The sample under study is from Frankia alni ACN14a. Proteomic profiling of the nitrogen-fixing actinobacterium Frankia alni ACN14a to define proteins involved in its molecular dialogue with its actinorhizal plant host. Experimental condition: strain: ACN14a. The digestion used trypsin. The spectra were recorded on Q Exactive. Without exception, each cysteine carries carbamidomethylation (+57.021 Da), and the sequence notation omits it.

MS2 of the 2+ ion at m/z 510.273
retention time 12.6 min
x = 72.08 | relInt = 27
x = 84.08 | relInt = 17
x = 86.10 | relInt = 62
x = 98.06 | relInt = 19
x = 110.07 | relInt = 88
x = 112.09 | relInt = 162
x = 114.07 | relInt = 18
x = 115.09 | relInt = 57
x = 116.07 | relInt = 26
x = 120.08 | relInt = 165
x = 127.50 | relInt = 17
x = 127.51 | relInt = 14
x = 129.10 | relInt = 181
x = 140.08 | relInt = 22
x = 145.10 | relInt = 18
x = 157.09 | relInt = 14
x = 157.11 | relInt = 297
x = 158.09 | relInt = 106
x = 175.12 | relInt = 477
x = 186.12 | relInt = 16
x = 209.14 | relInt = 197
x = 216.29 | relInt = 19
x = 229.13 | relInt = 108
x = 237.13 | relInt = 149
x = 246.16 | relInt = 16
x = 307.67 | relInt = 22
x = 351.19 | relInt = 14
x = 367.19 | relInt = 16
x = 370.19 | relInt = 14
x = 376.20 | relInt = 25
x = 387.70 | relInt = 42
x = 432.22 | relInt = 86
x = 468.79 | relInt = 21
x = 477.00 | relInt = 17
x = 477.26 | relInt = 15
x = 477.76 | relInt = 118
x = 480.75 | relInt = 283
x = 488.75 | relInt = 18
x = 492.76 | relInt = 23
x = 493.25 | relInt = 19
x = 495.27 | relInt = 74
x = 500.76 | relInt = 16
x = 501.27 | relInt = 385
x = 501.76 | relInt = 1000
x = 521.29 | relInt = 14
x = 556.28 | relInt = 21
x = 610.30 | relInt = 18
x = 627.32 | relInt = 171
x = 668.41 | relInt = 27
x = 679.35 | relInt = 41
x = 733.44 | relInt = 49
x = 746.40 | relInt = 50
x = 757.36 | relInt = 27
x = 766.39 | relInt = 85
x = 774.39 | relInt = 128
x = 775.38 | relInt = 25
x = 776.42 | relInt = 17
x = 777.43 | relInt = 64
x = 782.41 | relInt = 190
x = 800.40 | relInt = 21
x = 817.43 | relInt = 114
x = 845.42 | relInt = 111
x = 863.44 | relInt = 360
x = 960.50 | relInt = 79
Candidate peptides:
* RPSSAGAFAR, 0.99
Mods: none
Intensity explained: 68%
Backbone bonds with an ion: 8 of 9
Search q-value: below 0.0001
Protein: non-specific serine/threonine protein kinase (pknA, Q0RB11)
Organism: Frankia alni
Precursor neutral mass: 1018.531 Da
Residues the ladder does not order: S4-A5
Peak labels: 112.09 is imm. R-NH3 | 120.08 is imm. F | 157.11 is y1-H2O+ | 158.09 is y1-NH3+ | 175.12 is y1+ | 229.13 is y2-NH3+ | 237.13 is b2-NH3+ | 246.16 is y2+ | 376.20 is y3-NH3+ | 387.70 is b8++ | 432.22 is y9++ | 501.27 is p-H2O++ | 501.76 is p-NH3++ | 521.29 is y5+ | 556.28 is b6+ | 627.32 is b7+ | 679.35 is y7+ | 746.40 is a8+ | 757.36 is b8-NH3+ | 766.39 is y8+ | 774.39 is b8+ | 817.43 is a9+ | 845.42 is b9+ | 863.44 is y9+